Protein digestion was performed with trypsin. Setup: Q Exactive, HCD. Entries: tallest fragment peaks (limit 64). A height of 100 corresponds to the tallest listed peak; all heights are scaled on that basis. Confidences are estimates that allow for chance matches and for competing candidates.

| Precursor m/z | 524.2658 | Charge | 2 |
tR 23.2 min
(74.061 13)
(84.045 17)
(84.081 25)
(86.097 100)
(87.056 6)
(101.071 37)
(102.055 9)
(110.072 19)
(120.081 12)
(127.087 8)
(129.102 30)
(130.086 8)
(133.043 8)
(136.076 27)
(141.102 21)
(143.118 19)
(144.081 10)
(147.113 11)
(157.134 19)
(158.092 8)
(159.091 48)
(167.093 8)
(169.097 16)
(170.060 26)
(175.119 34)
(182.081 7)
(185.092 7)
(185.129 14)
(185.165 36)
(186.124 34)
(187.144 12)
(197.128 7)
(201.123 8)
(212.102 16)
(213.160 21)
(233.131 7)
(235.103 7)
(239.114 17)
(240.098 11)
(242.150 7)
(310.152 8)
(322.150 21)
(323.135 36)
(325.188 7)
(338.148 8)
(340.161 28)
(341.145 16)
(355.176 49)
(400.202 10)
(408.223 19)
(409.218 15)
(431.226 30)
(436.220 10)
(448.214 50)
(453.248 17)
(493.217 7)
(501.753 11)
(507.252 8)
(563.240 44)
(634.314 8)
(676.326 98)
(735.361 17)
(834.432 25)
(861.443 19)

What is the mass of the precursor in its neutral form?
Multiplying (m/z − 1.00728) by 2 gives a neutral mass of 1046.517 Da.

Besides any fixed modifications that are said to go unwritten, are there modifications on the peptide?
The answer is yes: carbamidomethylation on K2.

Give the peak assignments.
- y1 +R, 175.119
- y4 +GSE, 448.214
- y5 +D, 563.240
- y6 +I, 676.326
- y7 +K(+57.02), 861.443
- y7^2+, 431.226
- y1-NH3, 158.092
- b2-NH3, 355.176
- E-H2O immonium, 84.045
- L/I immonium, 86.097
- E immonium, 102.055
- W immonium, 159.091

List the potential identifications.
WK(+57.02)IDGSER (90%)

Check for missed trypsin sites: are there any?
None present.

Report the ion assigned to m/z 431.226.
m/z 431.226 is y7^2+: the last 7 residues (KIDGSER), charge 2+.

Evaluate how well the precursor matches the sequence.
The error is +2.4 ppm relative to the theoretical m/z of 524.2645.